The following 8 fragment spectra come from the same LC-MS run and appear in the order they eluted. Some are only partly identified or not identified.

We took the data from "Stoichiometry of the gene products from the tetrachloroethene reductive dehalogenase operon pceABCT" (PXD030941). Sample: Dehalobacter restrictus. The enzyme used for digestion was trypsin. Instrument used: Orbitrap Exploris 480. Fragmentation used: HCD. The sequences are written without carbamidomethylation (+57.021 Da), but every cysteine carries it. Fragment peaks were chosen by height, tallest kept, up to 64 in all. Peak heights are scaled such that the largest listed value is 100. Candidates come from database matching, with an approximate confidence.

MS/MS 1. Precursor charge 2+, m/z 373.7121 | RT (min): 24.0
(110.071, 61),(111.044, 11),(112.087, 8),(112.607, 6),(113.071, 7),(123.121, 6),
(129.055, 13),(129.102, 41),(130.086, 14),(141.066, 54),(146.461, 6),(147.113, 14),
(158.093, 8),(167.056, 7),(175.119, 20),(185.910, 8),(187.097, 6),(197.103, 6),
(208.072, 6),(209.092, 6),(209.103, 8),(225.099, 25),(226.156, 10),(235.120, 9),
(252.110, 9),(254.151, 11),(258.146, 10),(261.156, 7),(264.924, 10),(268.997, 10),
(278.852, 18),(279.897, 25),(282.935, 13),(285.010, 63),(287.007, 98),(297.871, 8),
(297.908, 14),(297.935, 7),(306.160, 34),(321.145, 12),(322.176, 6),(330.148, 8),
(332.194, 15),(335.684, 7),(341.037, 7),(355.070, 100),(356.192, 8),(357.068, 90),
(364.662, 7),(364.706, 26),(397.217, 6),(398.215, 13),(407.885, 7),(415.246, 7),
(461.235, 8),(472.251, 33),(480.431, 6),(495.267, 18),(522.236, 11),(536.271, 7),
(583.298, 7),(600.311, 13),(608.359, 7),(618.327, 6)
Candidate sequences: not identified

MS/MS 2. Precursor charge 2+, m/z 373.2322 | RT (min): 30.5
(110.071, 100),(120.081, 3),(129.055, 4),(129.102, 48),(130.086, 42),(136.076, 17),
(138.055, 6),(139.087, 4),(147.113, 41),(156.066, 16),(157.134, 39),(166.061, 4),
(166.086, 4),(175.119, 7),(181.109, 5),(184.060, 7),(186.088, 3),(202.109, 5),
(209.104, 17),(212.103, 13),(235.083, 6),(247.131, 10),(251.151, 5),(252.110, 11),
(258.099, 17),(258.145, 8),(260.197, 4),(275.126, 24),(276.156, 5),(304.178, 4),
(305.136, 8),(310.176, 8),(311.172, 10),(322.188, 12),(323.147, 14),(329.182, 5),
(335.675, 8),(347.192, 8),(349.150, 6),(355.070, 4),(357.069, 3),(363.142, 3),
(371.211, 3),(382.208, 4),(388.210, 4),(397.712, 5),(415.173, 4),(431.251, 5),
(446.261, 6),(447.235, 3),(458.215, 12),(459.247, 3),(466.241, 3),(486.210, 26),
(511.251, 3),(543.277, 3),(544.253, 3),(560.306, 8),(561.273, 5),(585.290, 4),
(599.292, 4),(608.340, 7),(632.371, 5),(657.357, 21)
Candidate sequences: no confident match

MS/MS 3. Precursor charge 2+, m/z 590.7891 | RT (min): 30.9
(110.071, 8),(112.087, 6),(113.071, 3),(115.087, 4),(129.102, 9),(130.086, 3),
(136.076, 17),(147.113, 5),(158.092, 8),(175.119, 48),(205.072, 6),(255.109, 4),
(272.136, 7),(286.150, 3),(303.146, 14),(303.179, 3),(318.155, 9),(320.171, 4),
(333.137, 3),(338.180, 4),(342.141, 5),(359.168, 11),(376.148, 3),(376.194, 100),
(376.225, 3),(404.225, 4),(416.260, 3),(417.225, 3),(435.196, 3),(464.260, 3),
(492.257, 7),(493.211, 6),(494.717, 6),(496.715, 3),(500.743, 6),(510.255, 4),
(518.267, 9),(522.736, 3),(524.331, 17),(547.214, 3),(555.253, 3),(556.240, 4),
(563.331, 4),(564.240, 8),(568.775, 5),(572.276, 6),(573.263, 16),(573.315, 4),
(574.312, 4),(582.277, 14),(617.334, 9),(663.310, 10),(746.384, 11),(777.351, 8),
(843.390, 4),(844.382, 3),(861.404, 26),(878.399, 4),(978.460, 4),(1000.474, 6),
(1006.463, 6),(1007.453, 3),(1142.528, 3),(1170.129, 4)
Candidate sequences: none found

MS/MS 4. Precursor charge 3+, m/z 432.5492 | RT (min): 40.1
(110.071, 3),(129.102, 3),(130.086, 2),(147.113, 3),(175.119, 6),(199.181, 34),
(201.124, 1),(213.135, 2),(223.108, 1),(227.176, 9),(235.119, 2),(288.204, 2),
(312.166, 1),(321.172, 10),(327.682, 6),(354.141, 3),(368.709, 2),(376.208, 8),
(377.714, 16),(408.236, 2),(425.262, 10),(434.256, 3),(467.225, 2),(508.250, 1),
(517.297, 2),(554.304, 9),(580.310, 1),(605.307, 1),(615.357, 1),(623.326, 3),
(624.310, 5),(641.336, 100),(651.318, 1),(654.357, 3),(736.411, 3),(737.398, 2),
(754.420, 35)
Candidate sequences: none found

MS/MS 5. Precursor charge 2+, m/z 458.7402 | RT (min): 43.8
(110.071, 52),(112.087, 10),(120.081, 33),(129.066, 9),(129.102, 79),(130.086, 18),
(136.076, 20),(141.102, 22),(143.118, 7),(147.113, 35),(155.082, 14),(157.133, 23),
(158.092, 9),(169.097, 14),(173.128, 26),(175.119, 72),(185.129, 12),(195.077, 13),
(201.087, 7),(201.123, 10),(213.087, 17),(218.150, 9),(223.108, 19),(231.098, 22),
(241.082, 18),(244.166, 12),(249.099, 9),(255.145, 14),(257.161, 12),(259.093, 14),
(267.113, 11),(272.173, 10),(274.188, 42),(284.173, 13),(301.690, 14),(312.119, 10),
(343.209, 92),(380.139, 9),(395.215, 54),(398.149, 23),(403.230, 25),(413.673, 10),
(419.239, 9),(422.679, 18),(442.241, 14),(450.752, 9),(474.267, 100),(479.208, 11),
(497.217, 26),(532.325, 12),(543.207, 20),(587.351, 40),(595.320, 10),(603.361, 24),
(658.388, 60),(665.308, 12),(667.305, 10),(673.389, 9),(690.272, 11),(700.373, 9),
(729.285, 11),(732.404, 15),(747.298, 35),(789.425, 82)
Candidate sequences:
1) EEALAEVR - confident
PTMs: none
Elemental formula: C38H65N11O15
Theoretical neutral mass: 915.4662 Da
Organism: Dehalobacter restrictus
Assigned peaks:
imm. R-NH3: 112.087
y1-NH3: 158.092
y1: 175.119
a2: 231.098
b2-H2O: 241.082
y2-NH3: 257.161
b2: 259.093
y2: 274.188
b3-H2O: 312.119
y3: 403.230
y4: 474.267
y5: 587.351
y6: 658.388

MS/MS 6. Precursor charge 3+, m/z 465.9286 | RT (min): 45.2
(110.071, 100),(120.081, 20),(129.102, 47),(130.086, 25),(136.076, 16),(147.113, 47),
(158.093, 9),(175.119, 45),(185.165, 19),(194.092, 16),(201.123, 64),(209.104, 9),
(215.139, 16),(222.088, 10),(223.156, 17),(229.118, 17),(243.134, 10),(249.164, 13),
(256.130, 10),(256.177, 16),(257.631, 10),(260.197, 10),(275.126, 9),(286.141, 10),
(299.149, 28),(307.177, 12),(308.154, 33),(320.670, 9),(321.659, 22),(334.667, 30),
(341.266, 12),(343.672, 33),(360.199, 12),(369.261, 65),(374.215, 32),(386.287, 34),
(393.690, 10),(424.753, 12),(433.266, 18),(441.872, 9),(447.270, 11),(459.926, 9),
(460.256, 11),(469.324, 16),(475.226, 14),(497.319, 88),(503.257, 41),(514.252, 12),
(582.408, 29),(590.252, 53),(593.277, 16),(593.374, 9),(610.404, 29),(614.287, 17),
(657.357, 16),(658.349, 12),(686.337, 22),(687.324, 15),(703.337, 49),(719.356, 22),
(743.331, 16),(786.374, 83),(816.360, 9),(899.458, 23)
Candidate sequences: unknown

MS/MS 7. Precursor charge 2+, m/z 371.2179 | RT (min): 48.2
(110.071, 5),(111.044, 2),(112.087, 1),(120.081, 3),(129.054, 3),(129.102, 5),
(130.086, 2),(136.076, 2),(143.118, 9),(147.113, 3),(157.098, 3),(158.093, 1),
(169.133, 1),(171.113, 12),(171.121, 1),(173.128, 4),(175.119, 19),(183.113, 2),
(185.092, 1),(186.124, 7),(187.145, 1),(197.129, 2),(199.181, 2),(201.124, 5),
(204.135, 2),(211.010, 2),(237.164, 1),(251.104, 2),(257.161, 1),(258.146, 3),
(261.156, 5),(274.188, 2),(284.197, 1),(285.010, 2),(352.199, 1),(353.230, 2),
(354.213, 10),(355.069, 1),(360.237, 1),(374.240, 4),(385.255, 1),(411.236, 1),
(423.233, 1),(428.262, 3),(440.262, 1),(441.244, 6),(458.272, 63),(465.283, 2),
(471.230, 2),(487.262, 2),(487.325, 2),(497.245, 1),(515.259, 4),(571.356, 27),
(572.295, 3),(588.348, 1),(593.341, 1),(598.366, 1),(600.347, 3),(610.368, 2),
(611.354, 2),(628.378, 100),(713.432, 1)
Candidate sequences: none found

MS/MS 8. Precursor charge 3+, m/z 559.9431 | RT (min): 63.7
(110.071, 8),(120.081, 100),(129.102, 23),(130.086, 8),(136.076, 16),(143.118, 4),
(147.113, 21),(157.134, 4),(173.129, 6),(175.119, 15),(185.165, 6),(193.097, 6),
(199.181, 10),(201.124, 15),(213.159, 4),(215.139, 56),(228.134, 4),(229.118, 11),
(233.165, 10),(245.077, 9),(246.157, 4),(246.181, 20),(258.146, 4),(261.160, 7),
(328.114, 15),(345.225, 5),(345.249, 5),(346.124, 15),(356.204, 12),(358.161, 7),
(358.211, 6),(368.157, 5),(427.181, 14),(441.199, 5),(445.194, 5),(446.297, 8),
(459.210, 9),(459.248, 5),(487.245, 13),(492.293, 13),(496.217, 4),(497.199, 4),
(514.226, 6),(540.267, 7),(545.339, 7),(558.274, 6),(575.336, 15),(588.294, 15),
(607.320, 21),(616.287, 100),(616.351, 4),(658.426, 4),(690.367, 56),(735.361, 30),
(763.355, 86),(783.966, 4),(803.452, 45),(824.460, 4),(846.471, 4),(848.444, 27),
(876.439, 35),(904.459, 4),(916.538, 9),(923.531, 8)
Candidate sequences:
1) QQQEISDLEDFVAR - fairly confident
PTMs: none
Elemental formula: C71H112N20O27
Theoretical neutral mass: 1676.8006 Da
Organism: Dehalobacter restrictus
Assigned peaks:
imm. F: 120.081
y1: 175.119
y2: 246.157
y3: 345.225
b3-NH3: 368.157
y4: 492.293
b4-H2O: 496.217
b4-NH3: 497.199
b4: 514.226
y5: 607.320
Probably co-isolated: RQAMEFLLDETVVK [z=3] - y1 147.113, y2 246.181, y3 345.249, b3 356.204, y4 446.297, b4 487.245, y5 575.336, b5 616.287, y6 690.367, b6 763.355, y7 803.452, b7 876.439, y8 916.538